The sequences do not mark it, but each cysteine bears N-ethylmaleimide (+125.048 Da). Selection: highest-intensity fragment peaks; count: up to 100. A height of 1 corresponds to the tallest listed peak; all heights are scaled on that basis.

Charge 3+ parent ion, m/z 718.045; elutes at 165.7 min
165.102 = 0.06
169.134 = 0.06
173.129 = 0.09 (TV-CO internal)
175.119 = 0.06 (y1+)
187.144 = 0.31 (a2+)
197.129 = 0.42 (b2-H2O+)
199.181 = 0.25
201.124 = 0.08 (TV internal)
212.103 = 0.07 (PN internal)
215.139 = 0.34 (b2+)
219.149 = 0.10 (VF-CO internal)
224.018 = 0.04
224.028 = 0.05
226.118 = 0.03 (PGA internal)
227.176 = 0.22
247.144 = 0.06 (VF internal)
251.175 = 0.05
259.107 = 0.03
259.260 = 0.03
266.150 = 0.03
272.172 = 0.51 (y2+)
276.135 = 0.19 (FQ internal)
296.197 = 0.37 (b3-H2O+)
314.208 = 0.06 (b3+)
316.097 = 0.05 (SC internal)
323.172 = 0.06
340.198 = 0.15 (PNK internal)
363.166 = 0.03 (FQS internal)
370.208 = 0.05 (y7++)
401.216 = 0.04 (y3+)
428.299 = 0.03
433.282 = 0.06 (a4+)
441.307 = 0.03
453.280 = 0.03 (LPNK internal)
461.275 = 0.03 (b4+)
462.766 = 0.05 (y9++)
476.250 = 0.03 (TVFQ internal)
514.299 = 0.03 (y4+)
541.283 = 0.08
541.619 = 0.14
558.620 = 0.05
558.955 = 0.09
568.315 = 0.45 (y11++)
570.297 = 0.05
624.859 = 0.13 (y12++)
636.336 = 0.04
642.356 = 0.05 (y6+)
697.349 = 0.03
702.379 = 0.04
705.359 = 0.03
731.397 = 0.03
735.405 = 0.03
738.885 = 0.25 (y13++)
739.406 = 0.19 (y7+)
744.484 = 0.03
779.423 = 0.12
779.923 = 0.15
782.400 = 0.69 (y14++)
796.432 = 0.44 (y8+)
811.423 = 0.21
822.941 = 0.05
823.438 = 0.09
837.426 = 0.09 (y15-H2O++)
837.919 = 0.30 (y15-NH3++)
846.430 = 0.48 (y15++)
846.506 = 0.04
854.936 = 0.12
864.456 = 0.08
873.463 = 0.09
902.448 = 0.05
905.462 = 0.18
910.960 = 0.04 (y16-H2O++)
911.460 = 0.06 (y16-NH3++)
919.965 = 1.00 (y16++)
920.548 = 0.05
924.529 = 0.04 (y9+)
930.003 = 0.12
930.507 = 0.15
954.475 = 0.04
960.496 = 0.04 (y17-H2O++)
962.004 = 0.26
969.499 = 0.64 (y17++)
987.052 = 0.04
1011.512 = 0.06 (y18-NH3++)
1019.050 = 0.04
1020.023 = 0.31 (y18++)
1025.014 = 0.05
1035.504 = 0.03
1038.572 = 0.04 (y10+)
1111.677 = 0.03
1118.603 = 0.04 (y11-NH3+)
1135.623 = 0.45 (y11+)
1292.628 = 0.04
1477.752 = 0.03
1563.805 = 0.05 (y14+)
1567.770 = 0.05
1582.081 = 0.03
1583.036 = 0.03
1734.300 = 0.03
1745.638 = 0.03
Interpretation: ITVFQSCLPNKGPGALEPR
Confidence: 99%
Not ruled out: none in contention
Elemental formula: C96H154N26O28S
Calculated monoisotopic mass: 2151.1147 Da
Bonds covered: 17 of 18
Neutral mass: 2151.113 Da
Order not fixed by the main ion series: G14-A15

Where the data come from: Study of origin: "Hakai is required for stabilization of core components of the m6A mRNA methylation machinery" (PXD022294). The sample analysed here came from Drosophila melanogaster. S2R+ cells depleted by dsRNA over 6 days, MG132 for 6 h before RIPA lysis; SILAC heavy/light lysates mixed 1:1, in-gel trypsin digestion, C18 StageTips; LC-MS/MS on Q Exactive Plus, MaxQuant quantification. Sample details: strain: S2R+; material: cells; genotype: control knockdown (lacZ dsRNA). Enzyme: trypsin. Mass spectrometer Q Exactive Plus, fragmentation HCD.